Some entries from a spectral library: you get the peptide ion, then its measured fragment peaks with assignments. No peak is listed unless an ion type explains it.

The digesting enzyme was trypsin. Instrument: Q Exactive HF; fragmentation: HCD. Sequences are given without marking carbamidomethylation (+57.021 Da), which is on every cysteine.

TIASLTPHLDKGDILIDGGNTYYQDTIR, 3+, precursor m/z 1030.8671
[
1402.627|100.0 (y12)
1287.597|89.5 (y11)
215.139|51.5 (b2)
1515.702|35.3 (y13)
958.461|34.1 (y7)
795.399|32.1 (y6)
1059.512|30.6 (y8)
389.250|26.8 (y3)
355.197|23.4 (b4-H2O)
632.338|21.0 (y5)
1230.563|19.1 (y10)
1385.607|17.6 (y12-NH3)
1628.795|16.7 (y14)
1135.557|16.6 (y20²⁺)
1217.647|16.3 (b12-NH3)
1173.562|15.5 (y9)
1349.705|13.7 (b13)
1438.726|13.7 (y26²⁺)
235.118|12.9 (int PH)
286.175|8.6 (b3)
373.208|8.2 (b4)
1384.632|8.1 (y12-H2O)
]
Confidence: 99%

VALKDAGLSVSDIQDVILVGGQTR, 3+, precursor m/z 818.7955
[
518.268|100.0 (y5)
730.421|76.3 (y7)
617.337|69.1 (y6)
843.505|66.4 (y8)
1156.623|32.5 (b12)
1057.599|28.9 (y10)
1185.661|25.0 (y11)
461.247|20.6 (y4)
768.464|19.1 (b8)
855.502|17.0 (b9)
244.094|15.9 (int QD)
942.579|14.4 (y9)
357.177|12.1 (int DIQ)
175.119|10.8 (y1)
598.356|10.3 (b6)
578.815|9.9 (b12²⁺)
757.396|9.9 (b15²⁺ 13C)
837.484|9.9 (b9-H2O)
1269.707|8.6 (b13)
756.901|8.6 (b15²⁺)
171.113|7.9 (b2)
1168.628|7.7 (y11-NH3)
343.161|7.6 (int QDV)
201.124|4.3 (int LS)
389.166|4.3 (int SVSD)
]
Confidence: 99%

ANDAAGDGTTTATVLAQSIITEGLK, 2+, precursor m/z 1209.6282
[
1059.602|100.0 (y10)
1172.691|92.7 (y11)
1372.814|78.0 (y13)
301.115|68.0 (b3)
860.508|57.0 (y8)
1443.841|56.1 (y14)
547.310|51.9 (y5)
660.394|44.9 (y6)
1645.933|43.4 (y16)
1271.755|39.6 (y12)
1544.891|38.0 (y15)
372.152|34.4 (b4)
988.559|31.3 (y9)
1805.002|30.2 (y18 13C)
317.218|23.0 (y3)
1804.006|21.0 (y18)
971.538|21.0 (y9-NH3)
355.124|20.7 (b4-NH3)
1976.043|19.3 (y20)
755.299|18.4 (b9-H2O)
1919.044|10.3 (y19)
615.234|9.7 (b7)
258.109|9.1 (int DAA)
773.475|9.1 (y7)
443.190|8.6 (b5)
446.260|8.1 (y4)
186.087|7.7 (b2)
]
Confidence: 99%